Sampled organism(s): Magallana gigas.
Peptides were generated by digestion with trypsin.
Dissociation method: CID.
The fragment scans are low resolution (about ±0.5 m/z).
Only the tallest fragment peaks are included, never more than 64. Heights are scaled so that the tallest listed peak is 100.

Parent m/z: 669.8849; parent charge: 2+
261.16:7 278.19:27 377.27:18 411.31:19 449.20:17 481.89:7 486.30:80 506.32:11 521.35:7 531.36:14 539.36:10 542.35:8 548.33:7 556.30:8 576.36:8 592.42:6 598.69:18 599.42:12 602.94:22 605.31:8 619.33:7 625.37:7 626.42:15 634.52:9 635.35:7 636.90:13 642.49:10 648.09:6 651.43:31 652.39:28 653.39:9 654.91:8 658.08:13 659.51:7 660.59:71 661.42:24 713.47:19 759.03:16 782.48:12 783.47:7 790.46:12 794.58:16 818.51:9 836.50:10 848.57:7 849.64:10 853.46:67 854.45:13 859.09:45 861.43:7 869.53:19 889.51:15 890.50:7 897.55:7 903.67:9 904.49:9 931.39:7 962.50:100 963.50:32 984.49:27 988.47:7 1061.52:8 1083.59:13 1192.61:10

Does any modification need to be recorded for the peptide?
No.

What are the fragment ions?
486.30  y4
599.42  y5 +I
713.47  y6 +N
869.53  y8 +GV
984.49  y9 +D
1083.59  y10 +V
542.35  y10^2
634.52  y12^2 +AI
626.42  b7
853.46  b9 +NI
1192.61  b12 +PEL
625.37  y12-H2O^2
836.50  b9-NH3
1061.52  b11-H2O
660.59  p-H2O^2
854.45  b9 M+1

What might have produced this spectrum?
- AAIVDGVNIPELK (0.99)

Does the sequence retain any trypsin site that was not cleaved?
Missed cleavages: none.

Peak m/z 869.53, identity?
It is y8 at m/z 869.53: the last 8 residues (GVNIPELK), charge 1+.

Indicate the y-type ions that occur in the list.
y4, y5, y6, y8, y9, y10 and y12.